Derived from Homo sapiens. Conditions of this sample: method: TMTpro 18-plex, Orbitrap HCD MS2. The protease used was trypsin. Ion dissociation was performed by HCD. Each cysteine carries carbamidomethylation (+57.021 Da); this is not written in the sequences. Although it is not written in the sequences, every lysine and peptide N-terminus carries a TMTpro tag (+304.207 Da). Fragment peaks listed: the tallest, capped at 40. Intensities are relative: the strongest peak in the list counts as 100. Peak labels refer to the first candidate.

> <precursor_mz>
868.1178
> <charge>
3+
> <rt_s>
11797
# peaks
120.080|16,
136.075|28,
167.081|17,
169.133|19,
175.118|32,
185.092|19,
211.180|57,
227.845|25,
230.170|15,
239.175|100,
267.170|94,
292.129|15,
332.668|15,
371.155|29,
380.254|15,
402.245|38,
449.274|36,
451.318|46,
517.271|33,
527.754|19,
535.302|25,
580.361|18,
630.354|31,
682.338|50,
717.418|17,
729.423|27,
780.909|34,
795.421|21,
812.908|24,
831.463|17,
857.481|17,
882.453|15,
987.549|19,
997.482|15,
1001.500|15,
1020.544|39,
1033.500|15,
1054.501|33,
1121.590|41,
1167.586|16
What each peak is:
y1 175.118
y3 402.245
y4 517.271
y5 630.354
y6 729.423
y7 857.481
y8 1020.544
y9 1121.590
b2 535.302
b3 682.338
b4 795.421
b5 882.453
b6 997.482
b7 1054.501
b8 1167.586
imm(Y) 136.075
Peptide: ETM[Oxidation]LSDGLNSLTYQVLDVQR (0.99)
Cleavages seen: 15 of 19
From protein: Beta-1,4-galactosyltransferase 1 (B4GALT1, P15291)
Precursor neutral mass: 2601.332 Da
Residues whose order the peaks leave open: E1-T2, N9-L11, V18-Q19